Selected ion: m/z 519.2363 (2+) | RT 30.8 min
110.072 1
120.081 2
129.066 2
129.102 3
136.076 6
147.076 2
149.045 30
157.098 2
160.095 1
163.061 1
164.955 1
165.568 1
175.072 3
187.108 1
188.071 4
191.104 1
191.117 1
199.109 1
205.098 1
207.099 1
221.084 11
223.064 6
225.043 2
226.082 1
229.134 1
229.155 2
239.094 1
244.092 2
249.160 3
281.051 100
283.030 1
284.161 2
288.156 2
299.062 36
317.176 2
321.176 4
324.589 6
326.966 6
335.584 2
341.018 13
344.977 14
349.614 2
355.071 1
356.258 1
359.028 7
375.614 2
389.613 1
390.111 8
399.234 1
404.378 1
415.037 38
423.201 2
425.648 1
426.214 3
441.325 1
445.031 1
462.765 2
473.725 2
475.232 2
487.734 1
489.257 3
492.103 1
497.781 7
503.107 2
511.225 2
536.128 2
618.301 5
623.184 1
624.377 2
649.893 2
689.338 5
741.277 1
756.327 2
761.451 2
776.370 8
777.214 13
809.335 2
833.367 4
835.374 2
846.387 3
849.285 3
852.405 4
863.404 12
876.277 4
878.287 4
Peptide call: SSSSAERQW
Estimated confidence: strong
PTMs: none; Explained intensity: 9%; Bond coverage: 6 of 8; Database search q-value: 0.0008; Organism: Homo sapiens; Residues the ladder does not order: R7-Q8
Interpreted peaks:
- a(2), 147.076
- b(2), 175.072
- y(1), 205.098
- b(3)-H2O, 244.092
- y(7)-H2O++, 423.201
- y(3), 489.257
- y(4), 618.301
- y(5), 689.338
- y(6), 776.370
- y(7), 863.404

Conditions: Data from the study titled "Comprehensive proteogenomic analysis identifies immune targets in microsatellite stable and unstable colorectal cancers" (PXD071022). Sample organism: Homo sapiens. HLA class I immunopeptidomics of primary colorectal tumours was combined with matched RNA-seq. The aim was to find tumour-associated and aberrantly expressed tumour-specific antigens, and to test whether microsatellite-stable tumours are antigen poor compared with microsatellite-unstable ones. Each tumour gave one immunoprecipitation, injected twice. Recorded for this sample: material: primary tumor tissue (colon); clinical group: colorectal adenocarcinoma; extract: HLA class I peptides (W6/32 immunoprecipitation). Was there a digestion step? No, the peptides were measured without protease treatment. MS instrument: Orbitrap Ascend.